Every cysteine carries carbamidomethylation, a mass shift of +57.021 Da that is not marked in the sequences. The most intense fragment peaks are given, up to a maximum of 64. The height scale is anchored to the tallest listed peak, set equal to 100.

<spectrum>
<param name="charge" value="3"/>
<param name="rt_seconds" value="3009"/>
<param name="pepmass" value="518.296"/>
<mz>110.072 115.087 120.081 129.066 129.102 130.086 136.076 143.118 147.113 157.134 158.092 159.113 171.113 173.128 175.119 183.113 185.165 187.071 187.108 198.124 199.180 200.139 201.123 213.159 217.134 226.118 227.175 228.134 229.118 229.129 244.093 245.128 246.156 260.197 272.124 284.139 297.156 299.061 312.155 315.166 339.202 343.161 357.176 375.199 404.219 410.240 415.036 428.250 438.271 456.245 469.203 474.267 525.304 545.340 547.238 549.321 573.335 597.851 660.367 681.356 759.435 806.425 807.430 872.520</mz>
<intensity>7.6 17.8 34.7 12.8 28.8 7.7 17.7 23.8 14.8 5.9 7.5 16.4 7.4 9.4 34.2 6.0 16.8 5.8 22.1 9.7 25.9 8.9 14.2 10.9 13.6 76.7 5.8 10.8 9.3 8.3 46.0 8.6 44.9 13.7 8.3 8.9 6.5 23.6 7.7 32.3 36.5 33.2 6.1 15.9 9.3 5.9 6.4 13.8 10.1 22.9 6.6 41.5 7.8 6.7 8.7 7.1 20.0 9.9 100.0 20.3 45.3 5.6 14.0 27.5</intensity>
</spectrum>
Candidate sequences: {"AGDVIPQIVSVVEAR": "99%"}
Modified residues: none
Theoretical neutral mass: 1551.8621 Da
Cleavages seen: 12 of 14
Residues the ladder does not order: A1-G2, P6-Q7
Peaks accounted for:
ion	m/z
b2	129.066
y1-NH3	158.092
int(VS-CO)	159.113
y1	175.119
int(VI-CO)	185.165
int(VS)	187.108
int(PQ-CO)	198.124
int(VE-CO)	201.123
int(VI)	213.159
int(PQ)	226.118
int(VE)	229.118
y2-NH3	229.129
b3	244.093
y2	246.156
int(GDV)	272.124
a4	315.166
int(IPQ)	339.202
b4	343.161
y3	375.199
y8-NH3^2	428.250
int(VIPQ)	438.271
b5	456.245
y4	474.267
int(PQIVS)	525.304
y10^2	549.321
y5	573.335
y6	660.367
b7	681.356
y7	759.435
y8	872.520

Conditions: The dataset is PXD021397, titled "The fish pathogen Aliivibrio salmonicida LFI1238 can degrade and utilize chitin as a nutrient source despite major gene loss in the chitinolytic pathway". This one is from Aliivibrio salmonicida LFI1238. Experimental condition: strain: LFI1238; medium: minimal medium with 1% beta-chitin as sole carbon source; time: mid-exponential phase. The peptides come from proteins digested with trypsin. The measurements used Q Exactive as the mass spectrometer and HCD for fragmentation.